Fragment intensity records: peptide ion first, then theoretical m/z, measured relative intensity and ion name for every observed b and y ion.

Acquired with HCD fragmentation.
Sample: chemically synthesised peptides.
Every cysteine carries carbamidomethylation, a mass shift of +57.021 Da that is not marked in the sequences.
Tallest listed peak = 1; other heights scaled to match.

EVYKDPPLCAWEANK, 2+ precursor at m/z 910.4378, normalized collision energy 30
(147.113,0.02)(y1) (229.118,0.11)(b2) (261.156,0.05)(y2) (332.193,0.08)(y3) (392.182,0.05)(b3) (461.235,0.05)(y4)
(520.277,0.03)(b4) (593.290,0.14)(y10^2) (635.304,0.43)(b5) (647.315,0.04)(y5) (714.851,0.11)(y12^2) (718.352,0.03)(y6)
(732.356,0.03)(b6) (796.382,0.14)(y13^2) (878.383,0.05)(y7) (942.493,0.02)(b8) (1088.519,0.10)(y9) (1102.524,0.01)(b9)
(1173.561,0.02)(b10) (1185.572,1.00)(y10) (1300.599,0.21)(y11) (1428.694,0.05)(y12) (1488.683,0.02)(b12)

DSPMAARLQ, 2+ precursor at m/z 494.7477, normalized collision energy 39
(147.076,0.56)(y1) (203.066,0.04)(b2) (260.160,0.07)(y2) (393.718,0.14)(y7^2) (416.262,0.06)(y3) (487.299,0.24)(y4)
(558.336,1.00)(y5) (689.376,0.85)(y6) (729.335,0.02)(b7) (786.429,0.22)(y7)

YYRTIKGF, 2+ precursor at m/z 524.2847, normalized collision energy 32
(166.086,0.62)(y1) (223.108,0.57)(y2) (327.134,0.04)(b2) (351.203,0.27)(y3) (413.235,0.14)(b6^2) (441.745,0.54)(b7^2)
(442.753,0.07)(y7^2) (483.235,0.12)(b3) (565.334,0.03)(y5) (584.283,0.26)(b4) (697.367,0.74)(b5) (721.436,0.18)(y6)
(825.462,1.00)(b6) (882.483,0.14)(b7) (884.499,0.20)(y7)

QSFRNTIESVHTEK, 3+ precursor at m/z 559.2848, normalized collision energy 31
(147.113,0.38)(y1) (216.098,0.08)(b2) (257.635,0.06)(y4^2) (276.155,0.14)(y2) (350.685,0.17)(y6^2) (367.683,0.14)(b6^2)
(377.203,0.22)(y3) (514.262,0.42)(y4) (613.330,0.06)(y5) (700.362,0.56)(y6) (730.878,0.33)(y12^2) (734.358,0.39)(b6)
(765.371,0.06)(b13^2) (774.394,0.38)(y13^2) (829.405,1.00)(y7) (847.442,0.05)(b7) (942.489,0.06)(y8)

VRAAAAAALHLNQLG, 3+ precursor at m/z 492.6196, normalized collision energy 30
(189.123,0.12)(y2) (235.148,0.01)(b5^2) (270.666,0.05)(b6^2) (306.185,0.04)(b7^2) (341.703,0.03)(b8^2) (398.251,0.04)(b4)
(466.775,0.33)(b10^2) (469.288,0.11)(b5) (523.317,0.24)(b11^2) (540.325,0.19)(b6) (580.338,0.82)(b12^2) (611.362,0.11)(b7)
(644.368,1.00)(b13^2) (682.399,0.07)(b8) (795.484,0.17)(b9) (932.542,0.05)(b10)